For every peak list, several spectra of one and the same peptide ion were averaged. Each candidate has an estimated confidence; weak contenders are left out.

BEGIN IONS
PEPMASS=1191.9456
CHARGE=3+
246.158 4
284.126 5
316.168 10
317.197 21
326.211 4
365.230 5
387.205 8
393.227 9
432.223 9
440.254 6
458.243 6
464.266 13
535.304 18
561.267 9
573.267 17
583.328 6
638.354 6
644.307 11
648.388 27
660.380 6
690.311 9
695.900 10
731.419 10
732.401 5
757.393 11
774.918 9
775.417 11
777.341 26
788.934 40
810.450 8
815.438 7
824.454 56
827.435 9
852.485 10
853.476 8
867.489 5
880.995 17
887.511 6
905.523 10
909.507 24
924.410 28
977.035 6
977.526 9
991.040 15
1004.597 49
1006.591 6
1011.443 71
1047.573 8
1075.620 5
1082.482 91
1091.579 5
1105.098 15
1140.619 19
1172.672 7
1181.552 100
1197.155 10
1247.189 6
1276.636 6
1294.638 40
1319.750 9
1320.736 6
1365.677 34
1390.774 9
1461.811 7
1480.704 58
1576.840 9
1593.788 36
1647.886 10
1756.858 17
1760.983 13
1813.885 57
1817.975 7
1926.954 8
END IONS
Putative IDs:
1. LAAHAAIKEVPAFAADAIGYLDAIVASFSEEDAAR | 0.99
PTMs: none
Matched intensity: 85%
Backbone bonds with an ion: 27 of 34
Protein: Adenylosuccinate lyase (purB, P0AB89)
Location: 47-81
Organism: Escherichia coli
Residues whose order the peaks leave open: L1-H4, K8-E9, P11-F13, A34-R35
Matched peaks: 246.158 y2, 316.168 internal-PAF, 317.197 y3, 365.230 a4, 387.205 internal-PAFA, 393.227 b4, 432.223 y4, 458.243 internal-PAFAA, 464.266 b5, 535.304 b6, 561.267 y5, 573.267 internal-PAFAAD, 648.388 b7, 660.380 b13(2+), 690.311 y6, 695.900 b14(2+), 731.419 b15(2+), 777.341 y7, 788.934 b16(2+), 815.438 b17-H2O(2+), 824.454 b17(2+), 880.995 b18(2+), 887.511 b9-H2O, 905.523 b9, 909.507 b19(2+), 924.410 y8, 991.040 b20(2+), 1004.597 b10, 1011.443 y9, 1047.573 b21(2+), 1082.482 y10, 1105.098 b22(2+), 1140.619 b23(2+), 1181.552 y11, 1197.155 b24(2+), 1276.636 y12-H2O, 1294.638 y12, 1319.750 b13, 1320.736 b13 isotope, 1365.677 y13, 1480.704 y14, 1593.788 y15, 1647.886 b17, 1756.858 y16, 1760.983 b18, 1813.885 y17, 1926.954 y18

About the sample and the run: The analysed material came from Escherichia coli. Fragmented using HCD.